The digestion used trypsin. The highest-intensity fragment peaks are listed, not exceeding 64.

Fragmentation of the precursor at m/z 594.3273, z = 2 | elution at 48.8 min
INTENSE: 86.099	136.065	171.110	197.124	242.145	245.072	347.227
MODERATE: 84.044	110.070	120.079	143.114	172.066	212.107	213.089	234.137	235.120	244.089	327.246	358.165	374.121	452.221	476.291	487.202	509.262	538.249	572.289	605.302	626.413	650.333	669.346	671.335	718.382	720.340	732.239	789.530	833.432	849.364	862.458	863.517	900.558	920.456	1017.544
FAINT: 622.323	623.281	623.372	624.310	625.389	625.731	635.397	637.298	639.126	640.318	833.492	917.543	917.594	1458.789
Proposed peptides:
1. GLALLDEELSK (firm, 99%)
PTMs: none | Monoisotopic mass: 1186.6445 Da | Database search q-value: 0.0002 | Observed mass: 1186.640 Da | Order not shown by the fragments: G1-L2, S10-K11
Assigned peaks: 234.137 [y2]; 347.227 [y3]; 605.302 [y5]; 720.340 [y6]; 833.432 [y7]; 1017.544 [y9]; 509.262 [y9²⁺]; 171.110 [b2]; 242.145 [b3]; 143.114 [a2]; 487.202 [LDEE internal]; 84.044 [Imm-E-H2O]; 86.099 [Imm-L/I]